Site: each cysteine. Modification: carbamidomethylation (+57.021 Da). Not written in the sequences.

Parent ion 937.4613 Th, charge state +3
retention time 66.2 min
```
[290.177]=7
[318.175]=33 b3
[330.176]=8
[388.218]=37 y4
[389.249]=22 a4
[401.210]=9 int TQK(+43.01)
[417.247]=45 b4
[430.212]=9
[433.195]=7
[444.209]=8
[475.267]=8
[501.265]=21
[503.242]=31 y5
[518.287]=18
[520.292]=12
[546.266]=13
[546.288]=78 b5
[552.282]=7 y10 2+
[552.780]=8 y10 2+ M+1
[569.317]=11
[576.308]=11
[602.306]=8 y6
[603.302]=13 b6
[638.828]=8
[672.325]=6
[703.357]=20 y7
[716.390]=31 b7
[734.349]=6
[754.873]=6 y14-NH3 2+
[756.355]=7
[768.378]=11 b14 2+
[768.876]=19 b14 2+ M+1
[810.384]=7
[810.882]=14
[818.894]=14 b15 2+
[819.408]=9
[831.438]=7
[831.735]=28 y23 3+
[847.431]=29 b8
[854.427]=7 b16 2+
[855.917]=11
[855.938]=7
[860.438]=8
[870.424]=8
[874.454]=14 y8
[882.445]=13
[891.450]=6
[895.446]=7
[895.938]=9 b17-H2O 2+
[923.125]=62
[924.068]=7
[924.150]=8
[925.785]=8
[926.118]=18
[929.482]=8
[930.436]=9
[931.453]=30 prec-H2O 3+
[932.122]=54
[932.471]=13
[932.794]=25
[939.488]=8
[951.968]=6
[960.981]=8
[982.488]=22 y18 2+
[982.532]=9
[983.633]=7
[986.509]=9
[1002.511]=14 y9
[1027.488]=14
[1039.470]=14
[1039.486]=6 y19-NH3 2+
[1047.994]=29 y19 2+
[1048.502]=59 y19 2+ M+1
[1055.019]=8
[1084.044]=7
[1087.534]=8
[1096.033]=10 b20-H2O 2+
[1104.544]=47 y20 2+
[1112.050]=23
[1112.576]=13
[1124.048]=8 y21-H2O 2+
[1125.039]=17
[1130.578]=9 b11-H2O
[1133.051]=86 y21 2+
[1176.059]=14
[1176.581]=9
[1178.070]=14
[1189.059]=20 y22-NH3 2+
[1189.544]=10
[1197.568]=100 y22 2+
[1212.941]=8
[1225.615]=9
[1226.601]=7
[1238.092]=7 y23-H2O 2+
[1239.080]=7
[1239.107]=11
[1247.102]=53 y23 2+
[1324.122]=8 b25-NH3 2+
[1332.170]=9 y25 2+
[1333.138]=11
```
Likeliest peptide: FGIVEGLMTTVHSYTATQK(+43.01)TVDGPSK (85%)
PTMs: carbamylation on K19
Calculated mass: 2809.3956 Da
Precursor error: -11.9 ppm
Explained intensity: 58%
Bond coverage: 16 of 25
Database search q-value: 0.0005
Measured neutral mass: 2809.362 Da
Residues whose order the peaks leave open: G2-I3, T9-Y14, G23-K26

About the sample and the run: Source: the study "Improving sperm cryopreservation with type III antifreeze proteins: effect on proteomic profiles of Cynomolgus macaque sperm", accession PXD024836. Sample conditions: organism: Macaca fascicularis; material: sperm. The proteins were cleaved with trypsin. Run on timsTOF Pro.